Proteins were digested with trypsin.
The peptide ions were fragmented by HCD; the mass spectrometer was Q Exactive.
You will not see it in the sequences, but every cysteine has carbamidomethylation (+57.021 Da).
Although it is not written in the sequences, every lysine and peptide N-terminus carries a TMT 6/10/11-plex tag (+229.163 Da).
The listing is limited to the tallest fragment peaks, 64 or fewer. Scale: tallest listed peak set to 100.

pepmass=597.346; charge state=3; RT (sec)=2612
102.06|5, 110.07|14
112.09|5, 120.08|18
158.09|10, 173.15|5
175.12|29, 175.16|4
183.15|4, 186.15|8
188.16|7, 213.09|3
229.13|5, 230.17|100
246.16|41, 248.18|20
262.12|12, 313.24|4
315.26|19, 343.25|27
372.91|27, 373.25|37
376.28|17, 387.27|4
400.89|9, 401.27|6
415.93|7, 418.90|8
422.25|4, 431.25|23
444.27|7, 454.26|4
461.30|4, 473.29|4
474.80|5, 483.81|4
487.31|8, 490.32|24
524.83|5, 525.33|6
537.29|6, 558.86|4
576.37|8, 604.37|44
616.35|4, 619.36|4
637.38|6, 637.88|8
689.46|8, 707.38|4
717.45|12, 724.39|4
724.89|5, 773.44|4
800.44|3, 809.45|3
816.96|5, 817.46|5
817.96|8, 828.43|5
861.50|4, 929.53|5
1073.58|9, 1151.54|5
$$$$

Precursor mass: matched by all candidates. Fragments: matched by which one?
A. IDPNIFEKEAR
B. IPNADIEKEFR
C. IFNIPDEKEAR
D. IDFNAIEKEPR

It's C: IFNIPDEKEAR. The number of matched b and y ions is 7 for A, 3 for B, 12 for C and 4 for D.

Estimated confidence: very high, 99%
Peak identities: {"102.06": "E immonium", "112.09": "R-NH3 immonium", "120.08": "F immonium", "158.09": "y1-NH3", "175.12": "y1", "213.09": "int PD", "229.13": "y2-NH3", "230.17": "whole tag", "246.16": "y2", "262.12": "int FN", "315.26": "a1", "343.25": "b1", "422.25": "y5-H2O^2", "431.25": "y5^2", "487.31": "int EK", "490.32": "b2", "537.29": "y7^2", "576.37": "a3", "604.37": "b3", "616.35": "int EKE", "689.46": "a4", "717.45": "b4", "724.39": "y10^2", "724.89": "y10^2 M+1", "828.43": "int PDEKE", "861.50": "y5", "929.53": "b6", "1073.58": "y7"}